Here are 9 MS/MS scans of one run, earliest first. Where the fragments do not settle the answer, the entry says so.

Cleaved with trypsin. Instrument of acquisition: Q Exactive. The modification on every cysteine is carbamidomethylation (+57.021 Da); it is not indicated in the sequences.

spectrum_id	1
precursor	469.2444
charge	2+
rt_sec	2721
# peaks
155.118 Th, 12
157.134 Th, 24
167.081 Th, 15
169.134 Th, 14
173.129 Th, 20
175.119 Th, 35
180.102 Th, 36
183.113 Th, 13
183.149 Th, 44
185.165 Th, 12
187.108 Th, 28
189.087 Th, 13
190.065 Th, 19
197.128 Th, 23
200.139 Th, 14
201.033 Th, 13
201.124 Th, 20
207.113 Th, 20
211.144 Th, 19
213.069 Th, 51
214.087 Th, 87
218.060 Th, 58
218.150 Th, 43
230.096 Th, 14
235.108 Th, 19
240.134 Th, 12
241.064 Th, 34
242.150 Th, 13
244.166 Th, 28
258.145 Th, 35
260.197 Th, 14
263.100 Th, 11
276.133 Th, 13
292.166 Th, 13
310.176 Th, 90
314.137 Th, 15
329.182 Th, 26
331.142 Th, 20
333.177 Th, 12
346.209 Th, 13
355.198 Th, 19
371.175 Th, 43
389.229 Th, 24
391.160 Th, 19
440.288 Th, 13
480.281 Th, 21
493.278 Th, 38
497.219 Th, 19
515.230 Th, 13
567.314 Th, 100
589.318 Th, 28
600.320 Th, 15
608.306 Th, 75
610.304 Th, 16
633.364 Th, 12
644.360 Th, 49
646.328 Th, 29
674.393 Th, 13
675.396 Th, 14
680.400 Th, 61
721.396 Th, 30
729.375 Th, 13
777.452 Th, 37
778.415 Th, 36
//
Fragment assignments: 230.096 = a2, 240.134 = int. ISG-H2O, 258.145 = int. ISG, 292.166 = y2-H2O, 310.176 = y2, 355.198 = int. PISG, 371.175 = b3, 389.229 = y7 2+, 480.281 = y4, 497.219 = b5-H2O, 515.230 = b5, 567.314 = y5, 610.304 = b6-H2O, 680.400 = y6, 777.452 = y7
Proposed peptides: {"CPISGIYK": 0.99}
Formula: C42H68N10O12S; Theoretical neutral mass: 936.4739 Da; Precursor error: +0.4 ppm; Bonds covered: 6 of 7; Precursor neutral mass: 936.474 Da

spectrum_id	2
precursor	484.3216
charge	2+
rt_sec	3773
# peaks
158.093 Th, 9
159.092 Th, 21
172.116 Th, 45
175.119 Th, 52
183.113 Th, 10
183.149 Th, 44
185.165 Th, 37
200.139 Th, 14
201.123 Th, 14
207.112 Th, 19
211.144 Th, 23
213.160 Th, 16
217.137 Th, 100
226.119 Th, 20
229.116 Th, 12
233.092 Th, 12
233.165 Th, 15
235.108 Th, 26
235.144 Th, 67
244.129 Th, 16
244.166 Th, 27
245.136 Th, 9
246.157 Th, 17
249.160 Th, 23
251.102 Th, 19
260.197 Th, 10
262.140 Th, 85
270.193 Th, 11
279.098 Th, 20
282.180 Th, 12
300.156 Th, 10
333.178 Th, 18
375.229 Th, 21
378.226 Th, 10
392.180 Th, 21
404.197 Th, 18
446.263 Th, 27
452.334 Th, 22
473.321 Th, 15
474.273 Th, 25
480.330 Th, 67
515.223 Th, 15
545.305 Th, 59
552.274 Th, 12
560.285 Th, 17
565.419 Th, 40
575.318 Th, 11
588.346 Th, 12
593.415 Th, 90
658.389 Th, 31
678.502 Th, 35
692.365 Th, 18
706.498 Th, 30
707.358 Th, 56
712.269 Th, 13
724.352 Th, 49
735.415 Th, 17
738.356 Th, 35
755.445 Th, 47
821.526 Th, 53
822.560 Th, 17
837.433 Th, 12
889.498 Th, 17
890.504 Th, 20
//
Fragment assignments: 158.093 = y1-NH3, 175.119 = y1, 270.193 = b2, 452.334 = a4, 480.330 = b4, 565.419 = a5, 593.415 = b5
Proposed peptides: {"RLLPLSIR": 0.60}
Precursor neutral mass: 966.629 Da

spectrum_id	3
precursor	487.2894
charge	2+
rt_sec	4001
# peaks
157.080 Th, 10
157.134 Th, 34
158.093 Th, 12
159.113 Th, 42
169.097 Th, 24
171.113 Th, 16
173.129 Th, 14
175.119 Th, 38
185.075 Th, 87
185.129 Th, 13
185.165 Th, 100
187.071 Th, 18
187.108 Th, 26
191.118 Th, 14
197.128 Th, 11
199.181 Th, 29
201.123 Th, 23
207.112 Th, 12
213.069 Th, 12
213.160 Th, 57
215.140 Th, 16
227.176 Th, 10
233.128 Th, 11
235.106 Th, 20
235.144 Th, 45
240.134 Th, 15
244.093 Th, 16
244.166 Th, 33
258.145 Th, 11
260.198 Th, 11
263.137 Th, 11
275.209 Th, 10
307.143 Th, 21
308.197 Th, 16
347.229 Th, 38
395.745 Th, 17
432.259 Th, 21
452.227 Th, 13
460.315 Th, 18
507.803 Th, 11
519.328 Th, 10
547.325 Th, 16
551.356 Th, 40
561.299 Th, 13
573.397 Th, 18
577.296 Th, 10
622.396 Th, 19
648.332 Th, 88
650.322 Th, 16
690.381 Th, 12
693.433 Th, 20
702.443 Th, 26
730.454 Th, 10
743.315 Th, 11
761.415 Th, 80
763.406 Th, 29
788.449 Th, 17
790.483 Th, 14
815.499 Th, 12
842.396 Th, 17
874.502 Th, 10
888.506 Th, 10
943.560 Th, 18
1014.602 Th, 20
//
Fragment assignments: 158.093 = y1-NH3, 175.119 = y1, 185.165 = a2, 213.160 = b2, 240.134 = int. LSG-H2O, 258.145 = int. LSG, 432.259 = y4, 561.299 = y5, 648.332 = y6, 761.415 = y7, 874.502 = y8
Proposed peptides: {"VLISELSGR": 0.99}
Formula: C42H76N12O14; Theoretical neutral mass: 972.5604 Da; Precursor error: +4.0 ppm; Bonds covered: 6 of 8; Precursor neutral mass: 972.564 Da

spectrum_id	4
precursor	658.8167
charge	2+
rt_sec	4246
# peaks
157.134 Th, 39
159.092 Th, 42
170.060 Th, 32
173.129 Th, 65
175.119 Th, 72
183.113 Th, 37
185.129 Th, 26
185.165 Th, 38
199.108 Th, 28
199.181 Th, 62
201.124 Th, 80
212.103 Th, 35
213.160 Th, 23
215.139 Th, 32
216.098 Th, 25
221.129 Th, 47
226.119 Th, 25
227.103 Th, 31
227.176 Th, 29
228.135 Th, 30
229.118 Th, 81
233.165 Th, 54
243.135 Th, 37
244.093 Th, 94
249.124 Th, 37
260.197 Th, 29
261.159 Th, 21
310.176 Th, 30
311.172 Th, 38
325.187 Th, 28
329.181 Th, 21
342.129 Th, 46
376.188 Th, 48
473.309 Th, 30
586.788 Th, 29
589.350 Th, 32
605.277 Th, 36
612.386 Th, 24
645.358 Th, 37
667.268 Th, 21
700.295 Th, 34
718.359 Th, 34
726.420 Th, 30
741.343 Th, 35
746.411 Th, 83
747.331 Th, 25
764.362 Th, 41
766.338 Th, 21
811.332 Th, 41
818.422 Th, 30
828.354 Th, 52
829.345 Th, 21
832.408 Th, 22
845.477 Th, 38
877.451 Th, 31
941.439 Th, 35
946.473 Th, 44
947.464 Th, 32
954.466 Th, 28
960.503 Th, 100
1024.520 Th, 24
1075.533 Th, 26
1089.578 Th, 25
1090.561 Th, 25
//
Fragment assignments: 201.124 = a2, 229.118 = b2, 310.176 = y2, 376.188 = b3, 700.295 = y5, 764.362 = y6-CH4SO, 811.332 = y6-NH3, 828.354 = y6, 941.439 = y7
Proposed peptides: {"LDFIQNM[+15.9949]EYK": 0.99}
Formula: C59H89N13O19S; Theoretical neutral mass: 1315.6118 Da; Precursor error: +5.3 ppm; Bonds covered: 5 of 9; Precursor neutral mass: 1315.619 Da

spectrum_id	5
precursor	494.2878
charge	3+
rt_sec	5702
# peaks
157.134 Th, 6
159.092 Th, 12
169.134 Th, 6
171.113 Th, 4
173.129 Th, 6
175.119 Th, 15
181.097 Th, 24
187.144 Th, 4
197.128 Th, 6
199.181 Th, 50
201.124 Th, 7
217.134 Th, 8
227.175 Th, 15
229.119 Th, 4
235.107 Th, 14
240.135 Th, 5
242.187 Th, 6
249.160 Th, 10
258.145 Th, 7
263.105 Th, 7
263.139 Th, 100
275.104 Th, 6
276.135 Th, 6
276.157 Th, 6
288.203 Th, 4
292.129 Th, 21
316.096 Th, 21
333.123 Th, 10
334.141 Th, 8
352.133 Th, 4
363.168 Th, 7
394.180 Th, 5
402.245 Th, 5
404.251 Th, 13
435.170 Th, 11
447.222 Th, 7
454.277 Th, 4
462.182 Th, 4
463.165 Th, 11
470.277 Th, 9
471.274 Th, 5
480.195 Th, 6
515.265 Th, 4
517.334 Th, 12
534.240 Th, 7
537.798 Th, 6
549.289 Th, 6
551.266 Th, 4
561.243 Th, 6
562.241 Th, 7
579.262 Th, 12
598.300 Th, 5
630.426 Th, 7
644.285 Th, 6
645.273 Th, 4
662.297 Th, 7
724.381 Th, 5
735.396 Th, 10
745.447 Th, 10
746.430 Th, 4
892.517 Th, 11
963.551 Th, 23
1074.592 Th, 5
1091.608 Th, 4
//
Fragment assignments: 199.181 = a2, 227.175 = b2, 258.145 = y2-H2O, 276.157 = y2, 334.141 = int. AFD, 363.168 = int. YQA, 404.251 = y3, 447.222 = int. AFDI, 517.334 = y4, 537.798 = y9-NH3 2+, 630.426 = y5, 745.447 = y6, 892.517 = y7, 963.551 = y8, 1074.592 = y9-NH3, 1091.608 = y9
Proposed peptides: {"IIYQAFDIIKEK": 0.99}
Formula: C71H113N15O19; Theoretical neutral mass: 1479.8337 Da; Precursor error: +5.3 ppm; Bonds covered: 9 of 11; Precursor neutral mass: 1479.842 Da

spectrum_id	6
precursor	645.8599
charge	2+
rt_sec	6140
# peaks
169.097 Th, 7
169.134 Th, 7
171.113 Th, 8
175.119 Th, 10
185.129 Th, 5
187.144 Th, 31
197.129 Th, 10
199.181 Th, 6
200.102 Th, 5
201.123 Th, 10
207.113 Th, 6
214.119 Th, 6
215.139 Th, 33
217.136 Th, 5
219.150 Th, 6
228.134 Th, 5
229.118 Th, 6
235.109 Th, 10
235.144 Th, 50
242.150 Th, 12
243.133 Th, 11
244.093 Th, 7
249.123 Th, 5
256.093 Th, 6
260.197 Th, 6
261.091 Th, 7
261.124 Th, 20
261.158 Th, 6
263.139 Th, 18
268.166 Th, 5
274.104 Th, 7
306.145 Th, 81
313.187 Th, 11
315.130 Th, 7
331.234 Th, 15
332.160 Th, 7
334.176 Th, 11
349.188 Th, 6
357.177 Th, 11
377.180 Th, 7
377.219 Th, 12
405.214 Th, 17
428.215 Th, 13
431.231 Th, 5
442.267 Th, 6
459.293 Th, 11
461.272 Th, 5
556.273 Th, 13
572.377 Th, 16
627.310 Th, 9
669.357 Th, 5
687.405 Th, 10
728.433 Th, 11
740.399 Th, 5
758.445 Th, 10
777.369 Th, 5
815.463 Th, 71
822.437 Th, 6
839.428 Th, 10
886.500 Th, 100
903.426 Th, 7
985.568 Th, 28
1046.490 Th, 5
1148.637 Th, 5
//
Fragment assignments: 171.113 = int. VA, 185.129 = int. AL, 200.102 = int. QA, 201.123 = int. DL-CO, 207.113 = int. AY-CO, 228.134 = int. VAG, 229.118 = int. DL, 235.109 = int. AY, 235.144 = int. YV-CO, 242.150 = int. LQ, 244.093 = int. GAD, 260.197 = y2, 263.139 = int. YV, 306.145 = b3, 313.187 = int. LQA, 315.130 = int. AGAD, 331.234 = y3, 334.176 = int. AYV, 357.177 = int. DLQ, 377.219 = a4, 405.214 = b4, 428.215 = int. ADLQ, 442.267 = y4-NH3, 459.293 = y4, 572.377 = y5, 687.405 = y6, 758.445 = y7, 815.463 = y8, 886.500 = y9, 985.568 = y10, 1148.637 = y11
Proposed peptides: {"AAYVAGADLQALK": 0.99}
Formula: C58H95N15O18; Theoretical neutral mass: 1289.6980 Da; Precursor error: +5.6 ppm; Bonds covered: 10 of 12; Precursor neutral mass: 1289.705 Da

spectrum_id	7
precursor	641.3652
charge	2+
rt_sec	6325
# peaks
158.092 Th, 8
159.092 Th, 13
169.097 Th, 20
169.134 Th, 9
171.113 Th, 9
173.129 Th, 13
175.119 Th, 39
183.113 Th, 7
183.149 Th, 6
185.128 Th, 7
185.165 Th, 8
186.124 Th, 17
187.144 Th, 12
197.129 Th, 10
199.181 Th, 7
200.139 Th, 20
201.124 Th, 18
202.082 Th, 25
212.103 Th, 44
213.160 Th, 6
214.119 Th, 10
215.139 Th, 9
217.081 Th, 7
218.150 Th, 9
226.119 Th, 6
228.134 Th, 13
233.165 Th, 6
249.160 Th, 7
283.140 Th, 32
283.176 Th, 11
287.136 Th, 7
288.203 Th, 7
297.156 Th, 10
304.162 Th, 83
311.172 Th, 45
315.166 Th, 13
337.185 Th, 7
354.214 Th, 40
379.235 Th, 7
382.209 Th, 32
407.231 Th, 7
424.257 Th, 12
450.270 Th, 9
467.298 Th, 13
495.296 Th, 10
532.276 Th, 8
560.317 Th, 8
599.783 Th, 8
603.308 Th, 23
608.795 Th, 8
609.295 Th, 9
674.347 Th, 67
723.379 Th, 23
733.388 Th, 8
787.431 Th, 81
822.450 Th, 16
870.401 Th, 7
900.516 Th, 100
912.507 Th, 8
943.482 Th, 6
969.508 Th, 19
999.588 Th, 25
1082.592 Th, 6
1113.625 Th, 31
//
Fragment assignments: 158.092 = y1-NH3, 169.097 = b2, 175.119 = y1, 185.128 = int. LA, 185.165 = int. VL-CO, 186.124 = int. NV-CO, 212.103 = int. PN, 213.160 = int. VL, 214.119 = int. NV, 283.140 = b3, 287.136 = y2-NH3, 304.162 = y2, 311.172 = int. PNV, 354.214 = a4, 382.209 = b4, 424.257 = int. PNVL, 467.298 = a5, 495.296 = b5, 532.276 = y4, 603.308 = y5, 674.347 = y6, 787.431 = y7, 900.516 = y8, 999.588 = y9, 1113.625 = y10
Proposed peptides: {"APNVLLAAIDER": 0.99}
Formula: C56H96N16O18; Theoretical neutral mass: 1280.7089 Da; Precursor error: +5.5 ppm; Bonds covered: 9 of 11; Precursor neutral mass: 1280.716 Da

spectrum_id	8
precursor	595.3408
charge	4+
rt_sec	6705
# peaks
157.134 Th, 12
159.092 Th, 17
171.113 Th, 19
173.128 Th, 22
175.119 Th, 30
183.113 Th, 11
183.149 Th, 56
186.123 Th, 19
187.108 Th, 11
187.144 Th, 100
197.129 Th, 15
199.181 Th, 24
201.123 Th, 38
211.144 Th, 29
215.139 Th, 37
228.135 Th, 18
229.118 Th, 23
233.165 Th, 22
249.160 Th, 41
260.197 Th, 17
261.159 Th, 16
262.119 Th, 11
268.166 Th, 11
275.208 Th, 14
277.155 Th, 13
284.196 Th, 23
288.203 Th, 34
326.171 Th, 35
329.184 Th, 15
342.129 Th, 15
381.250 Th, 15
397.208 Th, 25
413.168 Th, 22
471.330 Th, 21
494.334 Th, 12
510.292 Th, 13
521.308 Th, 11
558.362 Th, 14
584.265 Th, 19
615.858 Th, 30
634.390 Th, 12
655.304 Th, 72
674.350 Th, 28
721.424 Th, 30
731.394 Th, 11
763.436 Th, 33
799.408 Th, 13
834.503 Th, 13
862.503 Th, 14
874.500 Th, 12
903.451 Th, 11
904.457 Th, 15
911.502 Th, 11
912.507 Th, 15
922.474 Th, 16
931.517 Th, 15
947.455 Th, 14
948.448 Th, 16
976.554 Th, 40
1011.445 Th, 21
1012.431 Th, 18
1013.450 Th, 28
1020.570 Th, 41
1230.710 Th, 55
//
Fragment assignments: 268.166 = int. PIG, 275.208 = y2, 284.196 = int. IGL, 326.171 = int. PID, 342.129 = int. PED, 381.250 = int. PIGL, 397.208 = int. DAPI, 413.168 = int. PEDA, 471.330 = y4, 494.334 = int. PIGLI, 510.292 = int. PIDAI, 558.362 = y5, 584.265 = b5, 615.858 = y11 2+, 655.304 = b6, 721.424 = y6, 834.503 = y7, 904.457 = b9-H2O, 1020.570 = y9, 1230.710 = y11
Proposed peptides: {"NKPEDAPIGLIPIDAIYSPVKK": 0.90}
Formula: C110H180N26O32; Theoretical neutral mass: 2377.3257 Da; Precursor error: +3.5 ppm; Bonds covered: 9 of 21; Precursor neutral mass: 2377.334 Da

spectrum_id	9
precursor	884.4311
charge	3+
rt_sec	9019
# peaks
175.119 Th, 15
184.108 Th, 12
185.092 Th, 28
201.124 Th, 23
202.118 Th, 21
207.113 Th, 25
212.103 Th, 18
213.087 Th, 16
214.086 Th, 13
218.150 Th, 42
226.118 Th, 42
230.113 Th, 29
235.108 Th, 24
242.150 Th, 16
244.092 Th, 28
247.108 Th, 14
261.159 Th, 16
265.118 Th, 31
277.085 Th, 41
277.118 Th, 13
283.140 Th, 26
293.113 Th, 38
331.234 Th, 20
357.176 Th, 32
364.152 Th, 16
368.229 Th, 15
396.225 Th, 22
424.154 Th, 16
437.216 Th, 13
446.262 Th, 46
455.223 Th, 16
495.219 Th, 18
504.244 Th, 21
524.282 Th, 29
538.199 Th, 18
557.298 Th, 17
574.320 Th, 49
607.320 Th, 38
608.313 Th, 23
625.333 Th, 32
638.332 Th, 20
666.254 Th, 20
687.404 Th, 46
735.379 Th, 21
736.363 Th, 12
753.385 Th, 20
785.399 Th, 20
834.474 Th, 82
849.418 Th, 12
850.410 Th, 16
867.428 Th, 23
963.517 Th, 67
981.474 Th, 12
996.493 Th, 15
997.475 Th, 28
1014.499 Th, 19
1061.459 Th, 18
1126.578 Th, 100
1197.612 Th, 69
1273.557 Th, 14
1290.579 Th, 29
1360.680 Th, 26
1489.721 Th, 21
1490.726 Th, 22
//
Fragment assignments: 201.124 = y2-NH3, 202.118 = a2, 207.113 = int. YA-CO, 212.103 = b2-H2O, 213.087 = b2-NH3, 218.150 = y2, 230.113 = b2, 235.108 = int. YA, 242.150 = int. LQ, 244.092 = int. QD, 261.159 = int. FL, 265.118 = int. EY-CO, 277.085 = int. M[+15.9949]E, 277.118 = int. EF, 293.113 = int. EY, 331.234 = y3, 357.176 = int. LQD, 364.152 = int. EYA, 424.154 = int. FM[+15.9949]E, 446.262 = y4, 495.219 = b5-H2O, 504.244 = int. FLQD, 538.199 = int. NFM[+15.9949]E, 557.298 = y5-NH3, 574.320 = y5, 687.404 = y6, 736.363 = b7-H2O, 834.474 = y7, 850.410 = b8-H2O, 963.517 = y8, 997.475 = b9-H2O, 1126.578 = y9, 1197.612 = y10, 1273.557 = b11-H2O, 1360.680 = y11, 1489.721 = y12, 1490.726 = y12 isotope
Proposed peptides: {"QTPEGLQNFM[+15.9949]EYAYEFLQDIAK": 0.90}
Formula: C120H175N27O39S; Theoretical neutral mass: 2650.2261 Da; Precursor error: +17.1 ppm; Bonds covered: 12 of 21; Precursor neutral mass: 2650.271 Da